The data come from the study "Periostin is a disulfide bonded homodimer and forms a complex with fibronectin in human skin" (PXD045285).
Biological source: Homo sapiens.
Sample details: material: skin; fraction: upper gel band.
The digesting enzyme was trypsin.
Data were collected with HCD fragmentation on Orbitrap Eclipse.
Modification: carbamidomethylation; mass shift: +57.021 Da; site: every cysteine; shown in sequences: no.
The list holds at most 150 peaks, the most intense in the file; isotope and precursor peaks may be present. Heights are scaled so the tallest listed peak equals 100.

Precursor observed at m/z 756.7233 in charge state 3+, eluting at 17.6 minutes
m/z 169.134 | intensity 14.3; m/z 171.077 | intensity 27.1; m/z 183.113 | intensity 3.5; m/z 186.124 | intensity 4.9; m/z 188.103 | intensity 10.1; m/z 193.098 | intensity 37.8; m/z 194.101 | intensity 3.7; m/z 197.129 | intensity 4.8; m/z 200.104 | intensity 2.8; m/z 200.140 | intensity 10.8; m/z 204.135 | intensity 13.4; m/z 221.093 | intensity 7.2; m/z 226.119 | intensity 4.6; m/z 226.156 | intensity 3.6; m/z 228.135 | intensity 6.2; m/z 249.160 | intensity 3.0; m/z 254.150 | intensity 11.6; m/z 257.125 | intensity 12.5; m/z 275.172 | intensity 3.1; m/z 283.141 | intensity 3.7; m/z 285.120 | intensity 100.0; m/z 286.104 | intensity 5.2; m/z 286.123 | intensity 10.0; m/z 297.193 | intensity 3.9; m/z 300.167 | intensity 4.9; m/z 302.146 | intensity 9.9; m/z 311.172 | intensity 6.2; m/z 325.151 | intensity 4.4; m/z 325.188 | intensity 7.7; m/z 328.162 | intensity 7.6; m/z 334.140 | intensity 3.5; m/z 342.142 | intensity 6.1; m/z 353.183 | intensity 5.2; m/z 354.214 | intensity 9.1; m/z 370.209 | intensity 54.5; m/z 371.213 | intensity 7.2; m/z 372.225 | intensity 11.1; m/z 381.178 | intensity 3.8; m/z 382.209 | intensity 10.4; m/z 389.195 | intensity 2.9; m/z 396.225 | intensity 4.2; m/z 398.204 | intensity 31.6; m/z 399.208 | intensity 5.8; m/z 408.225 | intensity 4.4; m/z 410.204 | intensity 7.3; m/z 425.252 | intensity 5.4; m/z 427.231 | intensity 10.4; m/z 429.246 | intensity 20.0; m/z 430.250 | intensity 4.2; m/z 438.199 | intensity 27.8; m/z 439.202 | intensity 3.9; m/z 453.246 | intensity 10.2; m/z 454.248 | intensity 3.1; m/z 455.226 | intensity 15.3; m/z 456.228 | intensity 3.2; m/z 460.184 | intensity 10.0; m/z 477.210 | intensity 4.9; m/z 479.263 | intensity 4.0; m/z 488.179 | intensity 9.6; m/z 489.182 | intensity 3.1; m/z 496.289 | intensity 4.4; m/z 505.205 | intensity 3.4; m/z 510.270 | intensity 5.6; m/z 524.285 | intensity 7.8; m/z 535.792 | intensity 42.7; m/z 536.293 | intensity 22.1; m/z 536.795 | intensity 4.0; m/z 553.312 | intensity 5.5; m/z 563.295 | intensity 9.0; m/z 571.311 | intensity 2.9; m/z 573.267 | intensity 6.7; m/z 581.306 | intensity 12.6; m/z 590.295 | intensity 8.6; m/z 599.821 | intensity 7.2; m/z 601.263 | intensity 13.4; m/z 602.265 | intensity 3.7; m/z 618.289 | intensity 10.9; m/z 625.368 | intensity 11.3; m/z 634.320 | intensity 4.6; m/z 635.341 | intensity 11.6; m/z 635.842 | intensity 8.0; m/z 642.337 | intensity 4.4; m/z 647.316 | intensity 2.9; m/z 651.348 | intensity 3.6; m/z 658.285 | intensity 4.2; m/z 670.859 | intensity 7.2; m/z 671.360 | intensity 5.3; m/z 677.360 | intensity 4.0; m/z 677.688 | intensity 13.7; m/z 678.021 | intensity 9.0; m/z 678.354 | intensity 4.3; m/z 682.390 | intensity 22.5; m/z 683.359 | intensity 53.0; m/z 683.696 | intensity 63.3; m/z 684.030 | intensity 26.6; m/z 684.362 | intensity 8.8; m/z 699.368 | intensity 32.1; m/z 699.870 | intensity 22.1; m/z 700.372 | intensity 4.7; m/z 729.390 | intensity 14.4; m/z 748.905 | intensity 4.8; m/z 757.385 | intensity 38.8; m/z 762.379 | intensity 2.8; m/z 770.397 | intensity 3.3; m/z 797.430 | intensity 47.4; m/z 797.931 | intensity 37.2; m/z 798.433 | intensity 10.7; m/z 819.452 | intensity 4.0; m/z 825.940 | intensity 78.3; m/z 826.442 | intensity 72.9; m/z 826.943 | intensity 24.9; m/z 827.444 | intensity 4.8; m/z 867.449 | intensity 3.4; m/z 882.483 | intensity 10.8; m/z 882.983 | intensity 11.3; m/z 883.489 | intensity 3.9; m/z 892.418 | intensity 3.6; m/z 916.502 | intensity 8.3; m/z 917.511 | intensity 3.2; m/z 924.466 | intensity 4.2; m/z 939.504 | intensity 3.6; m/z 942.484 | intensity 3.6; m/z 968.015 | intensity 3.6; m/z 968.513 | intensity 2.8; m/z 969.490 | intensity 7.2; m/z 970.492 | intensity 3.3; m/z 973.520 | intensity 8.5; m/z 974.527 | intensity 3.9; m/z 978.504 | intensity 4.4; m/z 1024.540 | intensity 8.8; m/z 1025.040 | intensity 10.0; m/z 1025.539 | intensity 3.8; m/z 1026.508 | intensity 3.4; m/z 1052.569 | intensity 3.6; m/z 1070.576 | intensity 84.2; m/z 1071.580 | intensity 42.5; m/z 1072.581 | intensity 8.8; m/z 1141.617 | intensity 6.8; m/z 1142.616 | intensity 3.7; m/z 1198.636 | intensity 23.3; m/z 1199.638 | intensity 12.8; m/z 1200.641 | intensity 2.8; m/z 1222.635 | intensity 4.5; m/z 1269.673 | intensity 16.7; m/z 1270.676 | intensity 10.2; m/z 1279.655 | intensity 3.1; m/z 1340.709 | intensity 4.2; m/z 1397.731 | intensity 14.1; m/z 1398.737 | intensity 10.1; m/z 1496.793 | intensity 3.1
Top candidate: GYP[+15.9949]GNIGPVGAAGAPGPHGPVGPAGK 0.90
Intensity explained: 78%; Cleavages seen: 22 of 25; Protein: Collagen alpha-2(I) chain (COL1A2, P08123); Precursor neutral mass: 2267.148 Da; Order not shown by the fragments: G1-Y2, P20-V21, G25-K26
Peak assignments: [(285.120, "int(P[+15.9949]GN)"), (1070.576, "y12"), (825.940, "y20(2+)"), (826.442, "y20(2+) 13C"), (683.696, "y24(3+) 13C"), (683.359, "y24(3+)"), (797.430, "y19(2+)"), (535.792, "y12(2+)"), (1071.580, "y12 13C"), (193.098, "a2"), (797.931, "y19(2+) 13C"), (699.368, "y17(2+)"), (398.204, "int(P[+15.9949]GNI)"), (171.077, "int(P[+15.9949]G)"), (684.030, "y24(3+) 13C2"), (826.943, "y20(2+) 13C2"), (1198.636, "y14"), (682.390, "y8"), (536.293, "y12(2+) 13C"), (699.870, "y17(2+) 13C"), (429.246, "y5"), (1269.673, "y15"), (455.226, "int(P[+15.9949]GNIG)"), (169.134, "int(PV-CO)"), (1397.731, "y17"), (204.135, "y2"), (601.263, "b6-NH3"), (1199.638, "y14 13C"), (257.125, "int(GAAG)"), (254.150, "int(GPV)"), (635.341, "y15(2+)"), (882.983, "y21(2+) 13C"), (625.368, "y7"), (372.225, "y4"), (618.289, "b6"), (200.140, "int(NI-CO)"), (882.483, "y21(2+)"), (798.433, "y19(2+) 13C2"), (382.209, "int(NIGP)"), (453.246, "int(PVGAAG)"), (1270.676, "y15 13C"), (1398.737, "y17 13C"), (286.123, "int(P[+15.9949]GN) 13C"), (1025.040, "y24(2+) 13C"), (488.179, "b5-NH3"), (354.214, "y4-H2O"), (684.362, "y24(3+) 13C3"), (1072.581, "y12 13C2"), (1024.540, "y24(2+)"), (590.295, "a6"), (973.520, "y11"), (916.502, "y10"), (635.842, "y15(2+) 13C"), (325.188, "int(PVGA)"), (670.859, "y16(2+)"), (599.821, "y14(2+)"), (221.093, "b2"), (1141.617, "y13"), (228.135, "int(NI)"), (311.172, "int(GPVG)"), (399.208, "int(P[+15.9949]GNI) 13C"), (671.360, "y16(2+) 13C"), (186.124, "y2-H2O"), (477.210, "a5"), (748.905, "y18(2+)"), (197.129, "int(PV)"), (827.444, "y20(2+) 13C3"), (700.372, "y17(2+) 13C2"), (226.119, "int(GAP)"), (1340.709, "y16"), (658.285, "b7-NH3"), (430.250, "y5 13C"), (396.225, "int(PVGAA)"), (479.263, "int(PVGPAG)"), (536.795, "y12(2+) 13C2"), (819.452, "y9"), (974.527, "y11 13C"), (883.489, "y21(2+) 13C2"), (1025.539, "y24(2+) 13C2"), (602.265, "b6-NH3 13C"), (1142.616, "y13 13C"), (194.101, "a2 13C"), (283.141, "int(GAPG)"), (968.015, "y23(2+)"), (939.504, "y22(2+)"), (334.140, "b3"), (505.205, "b5"), (456.228, "int(P[+15.9949]GNIG) 13C"), (917.511, "y10 13C"), (1496.793, "y18"), (275.172, "y3"), (489.182, "b5-NH3 13C"), (454.248, "int(PVGAAG) 13C"), (389.195, "int(PGPH)"), (571.311, "y13(2+)"), (200.104, "int(GAA)"), (968.513, "y23(2+) 13C"), (1200.641, "y14 13C2")]